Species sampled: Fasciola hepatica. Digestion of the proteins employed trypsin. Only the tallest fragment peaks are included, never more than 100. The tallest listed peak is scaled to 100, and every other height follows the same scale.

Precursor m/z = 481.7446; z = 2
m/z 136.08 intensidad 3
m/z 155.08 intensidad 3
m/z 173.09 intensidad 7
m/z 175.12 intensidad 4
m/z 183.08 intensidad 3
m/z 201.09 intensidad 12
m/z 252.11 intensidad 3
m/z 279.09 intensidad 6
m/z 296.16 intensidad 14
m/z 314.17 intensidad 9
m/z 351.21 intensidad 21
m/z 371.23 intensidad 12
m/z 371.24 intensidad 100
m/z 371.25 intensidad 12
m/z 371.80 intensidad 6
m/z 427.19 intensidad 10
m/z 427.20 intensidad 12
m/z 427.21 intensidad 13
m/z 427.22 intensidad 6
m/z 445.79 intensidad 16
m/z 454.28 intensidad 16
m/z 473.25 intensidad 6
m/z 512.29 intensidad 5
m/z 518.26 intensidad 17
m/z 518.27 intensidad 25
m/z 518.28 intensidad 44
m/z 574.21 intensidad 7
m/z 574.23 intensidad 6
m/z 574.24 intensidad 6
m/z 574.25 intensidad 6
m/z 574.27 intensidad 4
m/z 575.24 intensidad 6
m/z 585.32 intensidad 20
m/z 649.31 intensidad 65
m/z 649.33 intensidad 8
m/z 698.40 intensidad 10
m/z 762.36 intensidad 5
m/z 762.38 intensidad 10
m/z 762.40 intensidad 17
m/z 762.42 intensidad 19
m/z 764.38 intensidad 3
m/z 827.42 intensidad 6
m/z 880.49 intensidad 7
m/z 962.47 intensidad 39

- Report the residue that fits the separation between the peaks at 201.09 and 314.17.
  The gap comes to 113.08. The residue that fits is leucine or isoleucine (L/I), residue mass 113.08.

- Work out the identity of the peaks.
  173.09: a2
175.12: y1
183.08: b2-H2O
201.09: b2
296.16: b3-H2O
314.17: b3
371.24: y3
427.20: b4-H2O
454.28: y4-CH4SO
518.28: y4
574.23: b5-H2O
649.31: y5
698.40: y6-CH4SO
762.40: y6
962.47: p

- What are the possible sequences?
  - EALMM[Oxidation]PVR | very strong